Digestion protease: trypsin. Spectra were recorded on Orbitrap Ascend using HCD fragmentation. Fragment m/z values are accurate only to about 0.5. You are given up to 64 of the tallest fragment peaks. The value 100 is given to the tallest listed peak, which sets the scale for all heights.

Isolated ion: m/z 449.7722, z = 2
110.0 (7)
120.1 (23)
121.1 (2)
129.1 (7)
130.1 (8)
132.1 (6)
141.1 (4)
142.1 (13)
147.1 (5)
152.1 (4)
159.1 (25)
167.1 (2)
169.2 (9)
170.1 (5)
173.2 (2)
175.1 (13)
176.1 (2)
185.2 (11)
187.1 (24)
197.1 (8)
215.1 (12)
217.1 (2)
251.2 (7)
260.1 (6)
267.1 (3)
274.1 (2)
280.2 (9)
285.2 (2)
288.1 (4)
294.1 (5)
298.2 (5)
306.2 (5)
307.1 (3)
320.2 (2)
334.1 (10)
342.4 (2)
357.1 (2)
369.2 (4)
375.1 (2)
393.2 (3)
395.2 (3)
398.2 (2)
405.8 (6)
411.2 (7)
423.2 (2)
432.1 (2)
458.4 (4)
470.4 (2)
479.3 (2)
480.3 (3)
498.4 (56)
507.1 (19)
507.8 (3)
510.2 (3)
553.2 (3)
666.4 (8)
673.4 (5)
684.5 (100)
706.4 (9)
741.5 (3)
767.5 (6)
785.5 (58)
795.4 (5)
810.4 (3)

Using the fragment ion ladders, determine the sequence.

For the precursor at m/z 449.7722 in charge state 2+, the neutral mass is 897.530 Da.

y series, reading in from the C-terminus, initial value water plus a proton (19.018):
y 185.2: +166.2 = an unresolved gap
y 298.2: +113.0 = L/I
y 498.4: +200.2 = a gap that could be A + E, or L/I + S, or T + V
y 684.5: +186.1 = W
y 785.5: +101.0 = T
MH+ minus the last y ion: 113.0 = L/I

These steps get as far as LTW<gap 200.2>L<gap 166.2>, leaving the gaps open. Read L as L or I.

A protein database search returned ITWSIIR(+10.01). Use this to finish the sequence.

SI accounts for the 200.2 gap (calc. 200.116).
R(+10.01) accounts for the 166.2 gap (calc. 166.109).
Its calculated mass is 897.531 Da, and the precursor gives 897.530.

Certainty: very high, 99%
Peak annotations: {"684.5": "y(5)", "785.5": "y(6)", "498.4": "y(4)", "159.1": "imm. W", "187.1": "a(2)", "215.1": "b(2)", "185.2": "y(1)", "280.2": "y(2)-18", "197.1": "b(2)-18", "666.4": "y(5)-18", "767.5": "y(6)-18", "298.2": "y(2)", "480.3": "y(4)-18", "167.1": "y(1)-18", "470.4": "b(4)-18"}